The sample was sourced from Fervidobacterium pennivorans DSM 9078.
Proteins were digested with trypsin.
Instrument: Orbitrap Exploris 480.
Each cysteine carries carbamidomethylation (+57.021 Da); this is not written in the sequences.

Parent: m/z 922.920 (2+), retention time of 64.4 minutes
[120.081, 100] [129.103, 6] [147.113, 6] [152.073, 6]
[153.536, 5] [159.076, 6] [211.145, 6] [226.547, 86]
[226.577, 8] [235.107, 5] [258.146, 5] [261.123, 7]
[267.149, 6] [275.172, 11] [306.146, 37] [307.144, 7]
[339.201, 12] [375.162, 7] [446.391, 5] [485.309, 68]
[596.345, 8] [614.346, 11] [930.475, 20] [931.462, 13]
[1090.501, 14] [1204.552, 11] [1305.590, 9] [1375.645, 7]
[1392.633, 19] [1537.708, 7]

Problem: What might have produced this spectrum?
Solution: TGFFSTNCGMQEPLQK, 99%

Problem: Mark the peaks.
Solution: 120.081 is Imm-F | 129.103 is y1-H2O | 147.113 is y1 | 159.076 is b2 | 211.145 is internal PL | 235.107 is internal FS | 258.146 is y2-NH3 | 275.172 is y2 | 306.146 is b3 | 339.201 is internal PLQ | 485.309 is y4 | 596.345 is y5-H2O | 614.346 is y5 | 930.475 is y8 | 1090.501 is y9 | 1204.552 is y10 | 1305.590 is y11 | 1392.633 is y12

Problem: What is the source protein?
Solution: DUF3798 domain-containing protein (Ferpe_1690, H9UE05), residues 221 to 236.